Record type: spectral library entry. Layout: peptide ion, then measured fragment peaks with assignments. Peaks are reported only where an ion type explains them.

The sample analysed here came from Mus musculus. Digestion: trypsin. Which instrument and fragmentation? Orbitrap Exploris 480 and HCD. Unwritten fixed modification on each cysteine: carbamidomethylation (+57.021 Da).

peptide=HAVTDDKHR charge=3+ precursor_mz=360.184
110.07 999 H immonium
175.12 429 y1
181.11 136 a2
209.10 437 b2
212.13 83 y3-NH3++
220.64 118 y3++
278.15 134 y4++
290.16 124 b3-H2O
308.17 106 b3
312.18 448 y2
440.27 113 y3
524.25 86 b5
555.30 72 y4
771.37 101 y6
P(correct): 99%